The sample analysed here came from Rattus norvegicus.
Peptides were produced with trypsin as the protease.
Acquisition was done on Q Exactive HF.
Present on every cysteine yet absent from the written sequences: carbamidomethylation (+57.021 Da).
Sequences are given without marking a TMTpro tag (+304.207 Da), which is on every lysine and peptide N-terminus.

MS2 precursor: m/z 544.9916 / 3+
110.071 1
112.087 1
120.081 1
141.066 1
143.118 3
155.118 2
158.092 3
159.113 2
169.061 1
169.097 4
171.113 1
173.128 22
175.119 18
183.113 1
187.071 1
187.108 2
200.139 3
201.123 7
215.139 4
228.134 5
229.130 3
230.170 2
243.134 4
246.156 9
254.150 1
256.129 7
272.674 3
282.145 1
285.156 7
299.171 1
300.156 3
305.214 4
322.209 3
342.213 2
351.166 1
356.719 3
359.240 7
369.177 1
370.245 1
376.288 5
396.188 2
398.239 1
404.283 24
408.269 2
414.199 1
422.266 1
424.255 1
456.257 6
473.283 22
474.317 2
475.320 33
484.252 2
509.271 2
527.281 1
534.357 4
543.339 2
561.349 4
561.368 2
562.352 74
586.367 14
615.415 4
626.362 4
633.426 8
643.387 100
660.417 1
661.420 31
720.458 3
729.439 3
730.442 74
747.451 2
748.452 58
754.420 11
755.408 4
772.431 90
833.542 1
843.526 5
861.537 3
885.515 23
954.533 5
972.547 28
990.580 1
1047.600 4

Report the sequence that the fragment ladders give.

The precursor is at m/z 544.9916, its charge is 3+, and its neutral mass is 1631.953 Da.

Stepping through the y ions from the C-terminus, beginning from water plus a proton (19.018):
y1 175.119: +156.101 = R
y2 246.156: +71.037 = A
y3 359.240: +113.084 = L/I
y4 473.283: +114.043 = N
y5 586.367: +113.084 = L/I
y6 643.387: +57.020 = G
y7 772.431: +129.044 = E
y8 885.515: +113.084 = L/I
y9 972.547: +87.032 = S
From the last y ion up to MH+: 660.41 = a stretch of undetermined residues

b series, read from the N-terminus, starting from a proton (1.007):
b1 404.283: +403.276 = V with the terminal +304.21
b2 475.320: +71.037 = A
b3 562.352: +87.032 = S
b4 661.420: +99.068 = V
b5 748.452: +87.032 = S
b6 861.537: +113.085 = L/I
b7 990.580: +129.043 = E
b8 1047.600: +57.020 = G

Assigned peptide VASVSLEGLNLAR, theoretical mass 1631.953 Da. Caveat: nothing in these steps tells L from I.

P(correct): 0.99
Fragment ions: y1+ at 175.12; y2+ at 246.16; y3+ at 359.24; y4+ at 473.28; y5+ at 586.37; y6+ at 643.39; y7+ at 772.43; y8+ at 885.52; y9+ at 972.55; b1+ at 404.28; b2+ at 475.32; b3+ at 562.35; b4+ at 661.42; b5+ at 748.45; b6+ at 861.54; b7+ at 990.58; b8+ at 1047.60; y1-NH3+ at 158.09; y2-NH3+ at 229.13; y3-NH3+ at 342.21; y4-NH3+ at 456.26; y6-NH3+ at 626.36; y7-H2O+ at 754.42; y7-NH3+ at 755.41; y9-H2O+ at 954.53; b5-H2O+ at 730.44; b6-H2O+ at 843.53; a1+ at 376.29; a3+ at 534.36; a4+ at 633.43; a5+ at 720.46; a6+ at 833.54; internal GL-CO at 143.12; internal SV-CO at 159.11; internal EG-H2O at 169.06; internal SV-H2O at 169.10; internal GL at 171.11; internal SL-CO at 173.13; internal SL-H2O at 183.11; internal EG at 187.07; internal SV at 187.11; internal LN-CO at 200.14; internal SL at 201.12; internal LE-CO at 215.14; internal LN at 228.13; internal LE at 243.13; internal LEG-H2O at 282.15; internal GLN at 285.16; internal NLA at 299.17; internal LEG at 300.16; internal GLNL at 398.24; internal EGLN at 414.20; immonium R-NH3 at 112.09; tag ion at 305.21